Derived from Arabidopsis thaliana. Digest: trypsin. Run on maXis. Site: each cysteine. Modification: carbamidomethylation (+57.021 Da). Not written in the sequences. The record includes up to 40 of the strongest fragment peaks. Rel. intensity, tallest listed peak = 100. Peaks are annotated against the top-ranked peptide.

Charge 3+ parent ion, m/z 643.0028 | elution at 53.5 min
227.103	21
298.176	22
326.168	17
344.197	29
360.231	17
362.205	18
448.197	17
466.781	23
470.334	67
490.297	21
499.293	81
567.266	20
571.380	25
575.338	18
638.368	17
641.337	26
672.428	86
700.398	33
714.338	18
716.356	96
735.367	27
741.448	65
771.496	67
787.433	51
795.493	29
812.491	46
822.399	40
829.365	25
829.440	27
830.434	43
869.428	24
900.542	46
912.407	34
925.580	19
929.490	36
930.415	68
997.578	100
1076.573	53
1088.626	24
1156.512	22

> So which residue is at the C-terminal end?
Lysine (K).

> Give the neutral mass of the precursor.
1925.987 Da, from (m/z − 1.00728) × 3.

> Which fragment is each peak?
227.103: internal-PE, 470.334: y(4), 490.297: y(9)-H2O++, 499.293: y(9)++, 567.266: b(5), 571.380: y(5), 672.428: y(6), 714.338: b(6), 771.496: y(7), 829.365: b(7), 900.542: y(8), 912.407: b(8)-H2O, 930.415: b(8), 997.578: y(9), 1156.512: b(10)

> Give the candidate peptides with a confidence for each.
GVSHWFDTPEVTTPLLK
Confidence in the match: secure, 99%

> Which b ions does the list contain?
b5, b6, b7, b8 and b10.

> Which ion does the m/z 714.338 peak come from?
m/z 714.338 is assigned as b(6), that is, the first 6 residues (GVSHWF), charge 1+.

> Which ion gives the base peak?
The m/z 997.578 peak is y(9), meaning the last 9 residues (PEVTTPLLK), charge 1+.

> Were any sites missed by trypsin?
Count: 0.